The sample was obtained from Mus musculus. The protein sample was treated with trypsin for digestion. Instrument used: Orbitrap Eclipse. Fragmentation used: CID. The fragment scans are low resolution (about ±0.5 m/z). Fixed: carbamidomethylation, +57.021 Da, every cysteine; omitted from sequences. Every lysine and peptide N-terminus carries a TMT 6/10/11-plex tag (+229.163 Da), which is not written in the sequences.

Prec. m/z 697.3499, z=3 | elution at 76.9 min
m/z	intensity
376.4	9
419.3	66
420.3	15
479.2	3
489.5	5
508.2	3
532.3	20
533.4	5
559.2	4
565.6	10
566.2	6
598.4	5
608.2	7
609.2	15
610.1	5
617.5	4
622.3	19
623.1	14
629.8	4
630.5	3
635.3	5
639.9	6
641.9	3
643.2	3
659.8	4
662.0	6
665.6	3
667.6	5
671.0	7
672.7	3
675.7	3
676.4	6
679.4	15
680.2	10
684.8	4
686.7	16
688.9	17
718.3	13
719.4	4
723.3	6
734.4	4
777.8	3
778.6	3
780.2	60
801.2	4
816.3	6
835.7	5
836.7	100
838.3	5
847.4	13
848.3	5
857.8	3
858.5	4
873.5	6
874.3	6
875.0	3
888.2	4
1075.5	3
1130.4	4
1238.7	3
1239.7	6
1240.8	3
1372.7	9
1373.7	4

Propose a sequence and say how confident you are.
AEAEGEAQDIEWLPFR
Assignment confidence: very high, 99%
Not ruled out: -

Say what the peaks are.
836.7: b13++
419.3: y3
780.2: b12++
532.3: y4
622.3: b10++
686.7: b11++
420.3: y3 isotope
847.4: y6
718.3: y5
565.6: b9++
1372.7: b11
816.3: b6
533.4: y4 isotope
848.3: y6 isotope
1130.4: b9
1373.7: b11 isotope
719.4: y5 isotope
1075.5: y8

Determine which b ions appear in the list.
b6, b9, b10, b11, b12 and b13.

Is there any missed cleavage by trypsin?
There are none.